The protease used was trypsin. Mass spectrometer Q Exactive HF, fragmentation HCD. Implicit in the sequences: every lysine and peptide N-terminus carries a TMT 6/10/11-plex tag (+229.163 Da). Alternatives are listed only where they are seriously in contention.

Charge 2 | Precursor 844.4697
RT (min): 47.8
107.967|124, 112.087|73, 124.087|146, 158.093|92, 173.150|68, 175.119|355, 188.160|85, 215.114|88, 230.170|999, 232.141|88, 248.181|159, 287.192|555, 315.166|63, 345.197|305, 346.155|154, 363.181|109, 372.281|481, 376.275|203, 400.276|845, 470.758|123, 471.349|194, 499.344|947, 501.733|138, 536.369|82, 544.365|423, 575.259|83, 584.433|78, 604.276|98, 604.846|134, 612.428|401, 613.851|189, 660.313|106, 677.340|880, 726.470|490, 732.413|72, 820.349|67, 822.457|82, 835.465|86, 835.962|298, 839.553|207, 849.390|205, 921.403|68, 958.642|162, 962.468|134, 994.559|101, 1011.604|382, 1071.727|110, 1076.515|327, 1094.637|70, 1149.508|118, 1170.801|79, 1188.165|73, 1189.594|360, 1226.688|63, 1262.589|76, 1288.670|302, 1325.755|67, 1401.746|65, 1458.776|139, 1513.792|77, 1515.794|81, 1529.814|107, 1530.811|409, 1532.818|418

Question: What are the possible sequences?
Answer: GIVINIGDNTVMGR
Conf.: 99%

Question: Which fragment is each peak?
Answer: 175.12 y1, 232.14 y2, 363.18 y3, 677.34 y6, 849.39 y8, 962.47 y9, 1076.52 y10, 1189.59 y11, 1288.67 y12, 1401.75 y13, 287.19 b1, 400.28 b2, 499.34 b3, 612.43 b4, 726.47 b5, 839.55 b6, 1011.60 b8, 1226.69 b10, 1325.76 b11, 158.09 y1-NH3, 215.11 y2-NH3, 346.16 y3-NH3, 660.31 y6-NH3, 372.28 a2, 471.35 a3, 584.43 a4, 835.47 precursor-H2O 2+, 835.96 precursor-NH3 2+, 315.17 internal-NTV, 112.09 Imm-R-NH3, 230.17 cleaved tag

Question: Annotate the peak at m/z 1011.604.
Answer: Ion b8 is the peak at m/z 1011.604: the first 8 residues (GIVINIGD), charge 1+.

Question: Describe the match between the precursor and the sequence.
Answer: The calculated m/z comes out at 844.4718, for an error of -2.4 ppm.

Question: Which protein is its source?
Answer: Sodium/potassium-transporting ATPase subunit alpha (R4VGQ9), residues 270 to 283.